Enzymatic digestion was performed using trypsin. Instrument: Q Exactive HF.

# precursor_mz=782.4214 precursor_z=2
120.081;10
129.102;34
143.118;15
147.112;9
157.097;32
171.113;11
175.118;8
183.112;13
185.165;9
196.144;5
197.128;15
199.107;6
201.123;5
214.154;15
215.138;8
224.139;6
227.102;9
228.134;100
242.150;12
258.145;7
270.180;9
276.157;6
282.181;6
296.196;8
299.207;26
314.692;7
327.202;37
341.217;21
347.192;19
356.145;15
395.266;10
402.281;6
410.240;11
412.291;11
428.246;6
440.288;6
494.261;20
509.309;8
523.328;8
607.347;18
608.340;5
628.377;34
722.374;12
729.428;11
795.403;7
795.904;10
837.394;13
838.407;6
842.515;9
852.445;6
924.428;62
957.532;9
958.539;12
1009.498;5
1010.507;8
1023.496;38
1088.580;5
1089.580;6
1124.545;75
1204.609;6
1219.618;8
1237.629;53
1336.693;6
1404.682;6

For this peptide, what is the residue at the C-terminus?
Residue: lysine (K).

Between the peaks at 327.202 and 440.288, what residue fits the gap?
The residue mass of leucine or isoleucine (L/I) is 113.084, which matches the gap of 113.086.

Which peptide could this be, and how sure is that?
GVAVLTVSDDLFAEK
Posterior probability: 90%

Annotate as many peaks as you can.
* 120.081 = imm(F)
* 129.102 = a2
* 143.118 = int. VA-CO
* 147.112 = y1
* 157.097 = b2
* 171.113 = int. VA
* 183.112 = int. TV-H2O
* 197.128 = int. LT-H2O
* 201.123 = int. TV
* 215.138 = int. LT
* 228.134 = b3
* 258.145 = y2-H2O
* 270.180 = int. VAV
* 276.157 = y2
* 299.207 = a4
* 327.202 = b4
* 347.192 = y3
* 412.291 = a5
* 440.288 = b5
* 494.261 = y4
* 523.328 = b6-H2O
* 607.347 = y5
* 722.374 = y6
* 837.394 = y7
* 924.428 = y8
* 1023.496 = y9
* 1124.545 = y10
* 1219.618 = y11-H2O
* 1237.629 = y11
* 1336.693 = y12

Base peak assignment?
m/z 228.134 is due to b3, that is, the first 3 residues (GVA), charge 1+.

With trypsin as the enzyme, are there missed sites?
It has none.

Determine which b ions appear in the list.
b2, b3, b4 and b5.

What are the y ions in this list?
y1, y2, y3, y4, y5, y6, y7, y8, y9, y10, y11 and y12.